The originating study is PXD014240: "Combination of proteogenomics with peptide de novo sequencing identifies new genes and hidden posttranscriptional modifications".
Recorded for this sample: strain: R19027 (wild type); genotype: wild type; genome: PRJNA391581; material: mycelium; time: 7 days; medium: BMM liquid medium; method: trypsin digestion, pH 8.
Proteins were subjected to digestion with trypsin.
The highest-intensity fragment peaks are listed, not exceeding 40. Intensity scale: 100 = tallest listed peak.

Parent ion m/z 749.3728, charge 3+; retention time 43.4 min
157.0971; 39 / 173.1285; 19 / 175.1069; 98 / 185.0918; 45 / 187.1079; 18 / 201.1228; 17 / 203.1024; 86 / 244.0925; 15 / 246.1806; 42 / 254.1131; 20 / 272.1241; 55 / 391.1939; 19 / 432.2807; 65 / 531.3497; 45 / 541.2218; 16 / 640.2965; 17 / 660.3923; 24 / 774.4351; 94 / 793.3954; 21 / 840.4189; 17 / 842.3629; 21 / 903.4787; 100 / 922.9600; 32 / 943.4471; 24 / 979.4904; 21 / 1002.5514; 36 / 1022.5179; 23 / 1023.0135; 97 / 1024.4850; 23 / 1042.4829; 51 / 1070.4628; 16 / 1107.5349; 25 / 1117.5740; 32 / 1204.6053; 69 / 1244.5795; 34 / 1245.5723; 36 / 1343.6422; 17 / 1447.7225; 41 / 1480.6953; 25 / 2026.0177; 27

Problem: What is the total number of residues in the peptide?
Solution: 22 residues long.

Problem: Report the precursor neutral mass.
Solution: The expression (m/z − 1.00728) × 3 evaluates to 2245.097 Da.

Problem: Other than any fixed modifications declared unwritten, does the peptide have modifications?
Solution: None.

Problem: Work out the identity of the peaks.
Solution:
* 173.1285 = y3++
* 175.1069 = a2
* 185.0918 = b2-H2O
* 187.1079 = SV internal
* 201.1228 = SL internal
* 203.1024 = b2
* 244.0925 = EN internal
* 246.1806 = y2
* 272.1241 = b3-H2O
* 391.1939 = b8-H2O++
* 432.2807 = y4
* 531.3497 = y5
* 660.3923 = y6
* 774.4351 = y7
* 903.4787 = y8
* 943.4471 = b10
* 1002.5514 = y9
* 1022.5179 = y20++
* 1117.5740 = y10
* 1204.6053 = y11
* 1244.5795 = b13
* 1245.5723 = b13 M+1
* 1343.6422 = b14
* 1447.7225 = y14
* 2026.0177 = y20-H2O

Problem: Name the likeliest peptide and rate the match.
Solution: TTSLASTHGSVSDVENEVSVVK (0.90)

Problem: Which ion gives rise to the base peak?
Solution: Identity of m/z 903.4787: y8 - the last 8 residues (ENEVSVVK), charge 1+.

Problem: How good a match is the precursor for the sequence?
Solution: Theory gives m/z 749.3764; the error is then -4.8 ppm.

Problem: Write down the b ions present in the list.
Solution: b2, b10, b13 and b14.

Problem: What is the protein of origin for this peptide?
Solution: Uncharacterized protein (SMACR_00387, A0A8S8ZRB3), residues 508 to 529.